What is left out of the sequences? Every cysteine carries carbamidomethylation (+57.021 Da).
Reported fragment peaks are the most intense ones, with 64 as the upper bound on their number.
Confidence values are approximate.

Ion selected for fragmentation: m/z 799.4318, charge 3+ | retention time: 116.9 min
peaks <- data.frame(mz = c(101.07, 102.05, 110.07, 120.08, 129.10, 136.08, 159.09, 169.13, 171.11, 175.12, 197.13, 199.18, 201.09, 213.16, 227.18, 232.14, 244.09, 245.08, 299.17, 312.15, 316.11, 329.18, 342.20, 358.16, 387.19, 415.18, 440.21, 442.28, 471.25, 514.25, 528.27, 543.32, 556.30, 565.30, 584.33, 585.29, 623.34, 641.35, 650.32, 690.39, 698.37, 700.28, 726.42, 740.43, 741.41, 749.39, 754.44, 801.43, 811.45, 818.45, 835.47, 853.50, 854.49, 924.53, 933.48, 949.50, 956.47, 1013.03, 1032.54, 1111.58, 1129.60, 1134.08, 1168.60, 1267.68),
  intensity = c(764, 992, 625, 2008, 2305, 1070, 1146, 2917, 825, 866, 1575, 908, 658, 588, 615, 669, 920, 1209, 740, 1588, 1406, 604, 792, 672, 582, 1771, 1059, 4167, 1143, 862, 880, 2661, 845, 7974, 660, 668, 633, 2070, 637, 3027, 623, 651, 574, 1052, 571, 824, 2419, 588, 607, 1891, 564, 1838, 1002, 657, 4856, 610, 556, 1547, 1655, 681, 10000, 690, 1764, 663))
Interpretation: LLDELGIVAEDVPVDQFTPLGR, firm, 99%
Formula: C108H174N26O35
Theoretical neutral mass: 2395.2635 Da
Precursor mass error: +4.2 ppm
Residues the ladder does not order: E10-D11, P19-L20
Interpreted peaks: 101.07 -> immonium Q, 102.05 -> immonium E, 120.08 -> immonium F, 169.13 -> internal VP-CO, 171.11 -> internal LG, 175.12 -> y1, 197.13 -> internal VP, 199.18 -> a2, 201.09 -> internal AE, 213.16 -> internal IV, 227.18 -> b2, 232.14 -> y2, 244.09 -> internal DQ, 245.08 -> internal DE, 312.15 -> internal DVP, 316.11 -> internal AED, 342.20 -> b3, 358.16 -> internal LDE, 415.18 -> internal DELG, 440.21 -> internal PVDQ, 442.28 -> y4, 471.25 -> b4, 543.32 -> y5, 556.30 -> y10-H2O++, 565.30 -> y10++, 584.33 -> b5, 623.34 -> b6-H2O, 641.35 -> b6, 690.39 -> y6, 754.44 -> b7, 801.43 -> y7-NH3, 818.45 -> y7, 853.50 -> b8, 924.53 -> b9, 933.48 -> y8, 1032.54 -> y9, 1111.58 -> y10-H2O, 1129.60 -> y10, 1168.60 -> b11, 1267.68 -> b12

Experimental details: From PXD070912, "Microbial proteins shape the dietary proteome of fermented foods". The sample: material: tempeh; extract: SDS lysate, S-Trap tryptic peptides. The proteins had been digested by trypsin. The measurements used Orbitrap Exploris 480 as the mass spectrometer and HCD for fragmentation.